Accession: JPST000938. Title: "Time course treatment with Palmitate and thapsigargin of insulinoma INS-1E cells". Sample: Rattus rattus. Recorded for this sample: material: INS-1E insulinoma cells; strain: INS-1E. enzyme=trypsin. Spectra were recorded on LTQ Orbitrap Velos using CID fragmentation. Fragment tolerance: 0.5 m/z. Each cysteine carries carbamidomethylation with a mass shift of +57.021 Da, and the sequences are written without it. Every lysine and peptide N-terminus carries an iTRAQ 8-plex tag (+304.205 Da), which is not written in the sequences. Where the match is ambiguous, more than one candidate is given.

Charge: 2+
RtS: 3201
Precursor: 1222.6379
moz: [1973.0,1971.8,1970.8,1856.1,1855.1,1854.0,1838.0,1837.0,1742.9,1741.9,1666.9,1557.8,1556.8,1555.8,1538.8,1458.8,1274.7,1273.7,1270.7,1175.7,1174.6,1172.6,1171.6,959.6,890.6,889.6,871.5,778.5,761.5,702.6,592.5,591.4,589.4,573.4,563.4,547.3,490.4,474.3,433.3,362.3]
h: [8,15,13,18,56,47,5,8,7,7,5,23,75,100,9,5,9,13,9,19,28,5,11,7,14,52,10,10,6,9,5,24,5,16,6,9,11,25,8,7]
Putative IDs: {"GAGTP[Oxidation]GQPGQVSQQELDTVVR": "75%", "none of these": "25%"}
Measured neutral mass: 2443.261 Da
Fragment annotation:
mz,ion
362.3,b1
433.3,b2
474.3,y4
490.4,b3
563.4,a4
573.4,b4-H2O
589.4,y5
591.4,b4
592.5,b4 isotope
702.6,y6
761.5,b6
778.5,y14²⁺
871.5,b7-H2O
889.6,b7
890.6,b7 isotope
959.6,y8
1171.6,b10
1172.6,b10 isotope
1174.6,y10
1175.7,y10 isotope
1270.7,b11
1273.7,y11
1274.7,y11 isotope
1458.8,y13
1538.8,y14-NH3
1555.8,y14
1556.8,y14 isotope
1666.9,y15-NH3
1742.9,b15
1837.0,y17-NH3
1854.0,y17
1855.1,y17 isotope